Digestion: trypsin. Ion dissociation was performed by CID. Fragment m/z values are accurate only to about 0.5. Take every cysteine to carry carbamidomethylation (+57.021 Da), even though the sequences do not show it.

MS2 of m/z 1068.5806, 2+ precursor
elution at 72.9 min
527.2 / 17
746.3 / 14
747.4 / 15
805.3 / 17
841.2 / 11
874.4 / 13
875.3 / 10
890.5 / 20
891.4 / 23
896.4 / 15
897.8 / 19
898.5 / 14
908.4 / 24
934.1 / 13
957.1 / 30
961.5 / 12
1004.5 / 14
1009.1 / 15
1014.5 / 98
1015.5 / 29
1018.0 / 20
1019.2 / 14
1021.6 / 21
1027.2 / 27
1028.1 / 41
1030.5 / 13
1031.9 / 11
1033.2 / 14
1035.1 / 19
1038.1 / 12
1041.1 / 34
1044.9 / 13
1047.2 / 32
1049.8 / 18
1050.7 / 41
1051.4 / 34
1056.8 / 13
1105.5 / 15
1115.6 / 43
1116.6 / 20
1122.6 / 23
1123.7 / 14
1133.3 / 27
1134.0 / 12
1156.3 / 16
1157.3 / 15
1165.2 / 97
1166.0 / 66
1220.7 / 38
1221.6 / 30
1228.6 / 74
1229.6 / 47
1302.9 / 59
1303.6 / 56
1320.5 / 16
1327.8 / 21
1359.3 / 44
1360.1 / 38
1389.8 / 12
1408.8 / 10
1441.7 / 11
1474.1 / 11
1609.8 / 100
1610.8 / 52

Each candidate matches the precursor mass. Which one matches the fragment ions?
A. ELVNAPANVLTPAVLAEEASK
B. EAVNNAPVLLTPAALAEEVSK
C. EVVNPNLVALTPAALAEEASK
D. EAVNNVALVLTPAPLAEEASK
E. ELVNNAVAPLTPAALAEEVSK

ELVNAPANVLTPAVLAEEASK, listed as A.

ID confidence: 99%
Assigned peaks:
747.4	y7
1014.5	y10
1115.6	y11
1228.6	y12
1327.8	y13
1441.7	y14
1609.8	y16
805.3	y16++
841.2	y17++
897.8	y18++
527.2	b5
908.4	b9
1021.6	b10
1122.6	b11
1389.8	b14
890.5	b9-H2O
891.4	b9-NH3
1004.5	b10-NH3
1105.5	b11-NH3
1015.5	y10 13C
1116.6	y11 13C
1123.7	b11 13C
1229.6	y12 13C
1610.8	y16 13C